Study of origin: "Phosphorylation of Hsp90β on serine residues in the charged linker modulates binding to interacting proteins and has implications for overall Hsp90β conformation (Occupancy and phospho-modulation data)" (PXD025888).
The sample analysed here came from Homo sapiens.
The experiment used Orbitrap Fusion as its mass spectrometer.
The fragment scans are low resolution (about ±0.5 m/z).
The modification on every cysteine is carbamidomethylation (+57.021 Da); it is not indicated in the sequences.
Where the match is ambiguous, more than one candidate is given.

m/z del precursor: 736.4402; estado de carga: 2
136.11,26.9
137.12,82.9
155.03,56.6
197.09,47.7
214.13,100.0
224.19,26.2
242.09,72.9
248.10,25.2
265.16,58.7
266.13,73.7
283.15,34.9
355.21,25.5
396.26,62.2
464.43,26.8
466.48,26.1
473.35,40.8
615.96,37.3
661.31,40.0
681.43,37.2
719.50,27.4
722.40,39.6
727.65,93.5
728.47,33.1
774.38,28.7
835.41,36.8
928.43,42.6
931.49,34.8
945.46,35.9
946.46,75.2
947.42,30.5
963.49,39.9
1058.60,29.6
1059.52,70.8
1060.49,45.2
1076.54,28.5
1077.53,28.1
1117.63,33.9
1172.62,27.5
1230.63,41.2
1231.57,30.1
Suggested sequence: QLLGEHLTAILQK[+8.0142], probability 0.99
Mods: a heavy SILAC label on K13
Intensity explained: 72%
Order not shown by the fragments: Q1-L2, G4-E5, H6-L7, T8-A9
Interpreted peaks:
y1 155.03
y2 283.15
y3 396.26
y6 681.43
y8 931.49
y8^2 466.48
y10 1117.63
y11 1230.63
y11^2 615.96
b2 242.09
b3 355.21
b9 963.49
b10 1076.54
y1-H2O 137.12
y2-H2O 265.16
b2-H2O 224.19
b6-NH3 661.31
b7-NH3 774.38
b9-H2O 945.46
b9-NH3 946.46
b10-H2O 1058.60
b10-NH3 1059.52
b11-NH3 1172.62
a2 214.13
prec-H2O^2 727.65
b9-NH3 iso1 947.42
y11 iso1 1231.57